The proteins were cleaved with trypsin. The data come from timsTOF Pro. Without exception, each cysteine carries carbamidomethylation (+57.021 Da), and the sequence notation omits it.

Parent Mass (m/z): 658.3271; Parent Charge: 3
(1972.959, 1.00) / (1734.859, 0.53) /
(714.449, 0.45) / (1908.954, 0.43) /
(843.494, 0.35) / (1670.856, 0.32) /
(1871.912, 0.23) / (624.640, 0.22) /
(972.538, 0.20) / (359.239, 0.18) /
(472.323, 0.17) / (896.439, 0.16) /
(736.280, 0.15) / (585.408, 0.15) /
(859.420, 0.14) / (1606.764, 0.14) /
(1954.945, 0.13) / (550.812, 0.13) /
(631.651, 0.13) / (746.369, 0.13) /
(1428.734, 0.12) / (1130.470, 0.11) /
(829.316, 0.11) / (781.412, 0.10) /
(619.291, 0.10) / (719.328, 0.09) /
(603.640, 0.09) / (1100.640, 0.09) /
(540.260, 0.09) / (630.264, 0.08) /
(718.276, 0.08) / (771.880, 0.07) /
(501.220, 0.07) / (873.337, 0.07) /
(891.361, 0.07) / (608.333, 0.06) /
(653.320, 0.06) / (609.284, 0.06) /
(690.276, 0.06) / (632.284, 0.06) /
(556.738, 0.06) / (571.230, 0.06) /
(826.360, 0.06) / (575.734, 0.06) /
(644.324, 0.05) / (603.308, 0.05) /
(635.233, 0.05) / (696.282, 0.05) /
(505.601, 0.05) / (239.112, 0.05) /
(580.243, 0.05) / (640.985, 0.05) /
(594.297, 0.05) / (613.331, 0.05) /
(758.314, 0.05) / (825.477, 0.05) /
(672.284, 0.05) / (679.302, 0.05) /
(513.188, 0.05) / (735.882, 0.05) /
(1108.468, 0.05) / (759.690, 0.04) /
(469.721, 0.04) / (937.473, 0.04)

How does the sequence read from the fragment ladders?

The neutral mass is 1971.959 Da for the 3+ precursor at m/z 658.3271.

The y ions, taken from the C-terminus, build up from water plus a proton (19.018):
y(n) 359.239: +340.221 = an unread stretch
y(n) 472.323: +113.084 = L/I
y(n) 585.408: +113.085 = L/I
y(n) 714.449: +129.041 = E
y(n) 843.494: +129.045 = E
y(n) 972.538: +129.044 = E
y(n) 1100.640: +128.102 = K
y(n) 1606.764: +506.124 = an unread stretch
y(n) 1734.859: +128.095 = K
y(n) 1871.912: +137.053 = H
Last y ion to whole peptide (MH+): 101.05 = T

b-ion series, N-terminus onward, starting at 1.007 (a proton):
b2 239.112: +238.105 = possibly H + T
b(n) 758.314: +519.202 = an unread stretch
b(n) 873.337: +115.023 = D
b(n) 1130.470: +257.133 = possibly A + W, or E + K, or R + T

The complement of y 1606.764 lies 391.10 from b 758.314: an unread stretch

That gives THK<391.10>DKEEELL<340.221>; these steps do not settle the rest. L = Leu or Ile.

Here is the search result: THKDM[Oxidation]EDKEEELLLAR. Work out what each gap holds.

- DM[Oxidation]E: calculated 391.105, observed 391.10
- LAR: calculated 340.222, observed 340.221
Calculated mass 1971.957 Da; observed 1971.959 Da.

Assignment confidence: 0.99
Peak identities: y3+ = 359.239 | y4+ = 472.323 | y5+ = 585.408 | y6+ = 714.449 | y7+ = 843.494 | y8+ = 972.538 | y9+ = 1100.640 | y9++ = 550.812 | y10++ = 608.333 | y12++ = 746.369 | y13+ = 1606.764 | y14+ = 1734.859 | y15+ = 1871.912 | y15+++ = 624.640 | b2+ = 239.112 | b6+ = 758.314 | b7+ = 873.337 | b8++ = 501.220 | b9+ = 1130.470 | b10++ = 630.264 | y7-H2O+ = 825.477 | y14-CH4SO+ = 1670.856 | y14-NH3++ = 859.420 | b9-H2O++ = 556.738 | parent+ = 1972.959